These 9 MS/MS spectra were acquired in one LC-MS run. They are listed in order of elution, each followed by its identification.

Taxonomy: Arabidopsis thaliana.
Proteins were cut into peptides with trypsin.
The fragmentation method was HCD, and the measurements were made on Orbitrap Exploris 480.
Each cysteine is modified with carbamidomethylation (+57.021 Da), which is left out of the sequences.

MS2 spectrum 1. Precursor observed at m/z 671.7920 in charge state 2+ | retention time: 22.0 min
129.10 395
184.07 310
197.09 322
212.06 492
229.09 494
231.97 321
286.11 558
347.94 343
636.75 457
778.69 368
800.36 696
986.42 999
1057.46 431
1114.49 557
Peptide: NNGAGENYNSFR
ID confidence: probable
Cleavages seen: 4 of 11
Fragment assignments:
* 212.06 = b2-NH3
* 229.09 = b2
* 286.11 = b3
* 800.36 = y6
* 986.42 = y8
* 1057.46 = y9
* 1114.49 = y10

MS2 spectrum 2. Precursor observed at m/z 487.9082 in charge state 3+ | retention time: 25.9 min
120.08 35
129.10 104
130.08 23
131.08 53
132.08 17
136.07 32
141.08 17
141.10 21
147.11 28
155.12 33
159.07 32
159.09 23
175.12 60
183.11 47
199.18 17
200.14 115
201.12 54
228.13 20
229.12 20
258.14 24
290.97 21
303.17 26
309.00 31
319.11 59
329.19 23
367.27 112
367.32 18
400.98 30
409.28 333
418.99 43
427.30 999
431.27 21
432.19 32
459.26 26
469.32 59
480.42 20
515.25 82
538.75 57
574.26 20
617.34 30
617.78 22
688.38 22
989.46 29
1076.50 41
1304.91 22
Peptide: NLSASGDEAWKQR
ID confidence: probable
Cleavages seen: 8 of 12
Fragment assignments:
* 159.09 = imm W
* 175.12 = y1
* 200.14 = a2
* 228.13 = b2
* 303.17 = y2
* 538.75 = y9^2
* 574.26 = y10^2
* 617.34 = y4
* 617.78 = y11^2
* 688.38 = y5
* 989.46 = y8
* 1076.50 = y9

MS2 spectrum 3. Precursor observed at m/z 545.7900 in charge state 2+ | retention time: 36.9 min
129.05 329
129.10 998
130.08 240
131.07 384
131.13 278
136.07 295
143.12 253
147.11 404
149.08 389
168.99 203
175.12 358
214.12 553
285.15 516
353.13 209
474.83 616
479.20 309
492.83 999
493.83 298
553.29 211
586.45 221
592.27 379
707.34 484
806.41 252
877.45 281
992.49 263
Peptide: VNAVCPGFVK
ID confidence: probable
Cleavages seen: 4 of 9
Fragment assignments:
* 129.10 = y1-H2O
* 130.08 = y1-NH3
* 147.11 = y1
* 214.12 = b2
* 285.15 = b3
* 707.34 = y6
* 806.41 = y7
* 877.45 = y8

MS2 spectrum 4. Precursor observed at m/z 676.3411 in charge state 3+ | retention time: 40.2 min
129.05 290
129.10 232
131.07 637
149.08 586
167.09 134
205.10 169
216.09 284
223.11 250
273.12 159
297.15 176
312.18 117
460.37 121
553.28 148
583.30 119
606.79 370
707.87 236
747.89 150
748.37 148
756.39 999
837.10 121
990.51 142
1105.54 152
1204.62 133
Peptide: TNGQDPPLVDGNGSLHLHR
ID confidence: probable
Cleavages seen: 8 of 18
Fragment assignments:
* 216.09 = b2
* 273.12 = b3
* 312.18 = y2
* 553.28 = y10^2
* 707.87 = y13^2
* 747.89 = y14-NH3^2
* 756.39 = y14^2
* 990.51 = y9
* 1105.54 = y10
* 1204.62 = y11

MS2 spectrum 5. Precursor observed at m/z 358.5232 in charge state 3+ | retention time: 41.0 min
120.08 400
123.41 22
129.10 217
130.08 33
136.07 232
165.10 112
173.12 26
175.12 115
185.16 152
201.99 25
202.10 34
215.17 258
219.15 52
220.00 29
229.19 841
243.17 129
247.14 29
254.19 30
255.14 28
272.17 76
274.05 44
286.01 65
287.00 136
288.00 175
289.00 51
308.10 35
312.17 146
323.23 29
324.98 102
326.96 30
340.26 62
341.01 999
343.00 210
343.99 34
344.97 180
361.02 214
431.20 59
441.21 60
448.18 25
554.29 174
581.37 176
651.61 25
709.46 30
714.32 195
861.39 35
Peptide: LVFCLEHR
ID confidence: secure
Cleavages seen: 6 of 7
Fragment assignments:
* 120.08 = imm F
* 175.12 = y1
* 185.16 = a2
* 312.17 = y2
* 431.20 = y6^2
* 441.21 = y3
* 554.29 = y4
* 714.32 = y5
* 861.39 = y6

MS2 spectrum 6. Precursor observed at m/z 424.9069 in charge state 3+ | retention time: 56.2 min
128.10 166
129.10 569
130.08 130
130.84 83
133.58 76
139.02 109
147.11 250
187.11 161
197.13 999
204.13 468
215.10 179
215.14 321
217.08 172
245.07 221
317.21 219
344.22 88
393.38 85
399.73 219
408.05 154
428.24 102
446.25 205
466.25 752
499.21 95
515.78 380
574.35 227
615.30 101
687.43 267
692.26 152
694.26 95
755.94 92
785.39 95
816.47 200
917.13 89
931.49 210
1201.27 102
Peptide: ELVDELKEIGK
ID confidence: secure
Cleavages seen: 9 of 10
Fragment assignments:
* 129.10 = y1-H2O
* 130.08 = y1-NH3
* 147.11 = y1
* 187.11 = y2-NH3
* 204.13 = y2
* 215.10 = VD internal
* 215.14 = a2
* 217.08 = DE-CO internal
* 245.07 = DE internal
* 317.21 = y3
* 344.22 = y6^2
* 399.73 = y7-H2O^2
* 428.24 = y4-H2O
* 446.25 = y4
* 466.25 = y8^2
* 515.78 = y9^2
* 574.35 = y5
* 687.43 = y6
* 816.47 = y7
* 931.49 = y8

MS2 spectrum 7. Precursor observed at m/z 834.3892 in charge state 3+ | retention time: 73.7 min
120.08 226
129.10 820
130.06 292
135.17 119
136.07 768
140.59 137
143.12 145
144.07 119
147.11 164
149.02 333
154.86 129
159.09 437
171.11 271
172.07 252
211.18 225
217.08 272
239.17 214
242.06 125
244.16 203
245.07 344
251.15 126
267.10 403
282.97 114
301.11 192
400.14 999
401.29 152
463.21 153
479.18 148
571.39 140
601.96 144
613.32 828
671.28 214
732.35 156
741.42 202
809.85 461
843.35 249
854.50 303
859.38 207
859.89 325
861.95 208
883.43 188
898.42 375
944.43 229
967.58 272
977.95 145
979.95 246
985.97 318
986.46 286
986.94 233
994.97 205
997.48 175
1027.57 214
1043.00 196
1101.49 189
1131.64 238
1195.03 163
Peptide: LGENEYHLFRDEDVLGTLHED
ID confidence: probable
Cleavages seen: 11 of 20
Fragment assignments:
* 120.08 = imm F
* 136.07 = imm Y
* 143.12 = a2
* 171.11 = b2
* 245.07 = y2-H2O
* 301.11 = GEN internal
* 400.14 = y3
* 671.28 = y6
* 809.85 = b13^2
* 843.35 = b7
* 859.38 = b14^2
* 859.89 = b14^2 iso1
* 883.43 = y8
* 898.42 = y15^2
* 944.43 = b16^2
* 979.95 = y16^2
* 994.97 = b17^2
* 1101.49 = y18^2

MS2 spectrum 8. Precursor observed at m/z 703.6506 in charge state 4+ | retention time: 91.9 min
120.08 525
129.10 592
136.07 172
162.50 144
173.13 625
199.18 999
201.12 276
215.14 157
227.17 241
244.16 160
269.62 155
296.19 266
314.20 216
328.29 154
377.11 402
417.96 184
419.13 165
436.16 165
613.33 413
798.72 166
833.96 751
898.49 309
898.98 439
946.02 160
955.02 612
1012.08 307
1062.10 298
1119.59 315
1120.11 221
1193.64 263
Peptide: LISIFDTLIEPCAISRPIRIDGALK
ID confidence: probable
Cleavages seen: 5 of 24
Fragment assignments:
* 120.08 = imm F
* 129.10 = y1-H2O
* 173.13 = IS-CO internal
* 199.18 = a2
* 201.12 = IS internal
* 215.14 = TL internal
* 227.17 = b2
* 296.19 = b3-H2O
* 314.20 = b3
* 833.96 = y15^2
* 898.49 = y16^2
* 898.98 = y16^2 iso1
* 946.02 = y17-H2O^2
* 955.02 = y17^2

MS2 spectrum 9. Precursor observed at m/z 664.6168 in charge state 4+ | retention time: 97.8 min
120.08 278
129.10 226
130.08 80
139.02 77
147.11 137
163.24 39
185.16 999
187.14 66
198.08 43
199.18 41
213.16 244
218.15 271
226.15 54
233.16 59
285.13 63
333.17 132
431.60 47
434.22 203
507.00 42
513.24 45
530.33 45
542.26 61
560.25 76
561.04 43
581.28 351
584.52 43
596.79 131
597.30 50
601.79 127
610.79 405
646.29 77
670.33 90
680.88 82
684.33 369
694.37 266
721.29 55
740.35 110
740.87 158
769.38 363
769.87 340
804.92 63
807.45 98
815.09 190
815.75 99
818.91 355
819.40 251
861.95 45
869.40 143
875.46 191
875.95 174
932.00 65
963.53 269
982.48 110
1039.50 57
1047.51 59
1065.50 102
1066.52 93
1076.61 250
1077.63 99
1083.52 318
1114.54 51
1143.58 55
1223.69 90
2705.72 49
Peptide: LVPIREEDEITHFIGVLLFTDAK
ID confidence: secure
Cleavages seen: 13 of 22
Fragment assignments:
* 120.08 = imm F
* 129.10 = y1-H2O
* 130.08 = y1-NH3
* 147.11 = y1
* 185.16 = a2
* 213.16 = b2
* 218.15 = y2
* 333.17 = y3
* 434.22 = y4
* 581.28 = y5
* 680.88 = y12^2
* 694.37 = y6
* 740.35 = PIREED internal
* 807.45 = y7
* 815.09 = y21^3
* 875.46 = b15^2
* 963.53 = y9
* 1076.61 = y10
* 1223.69 = y11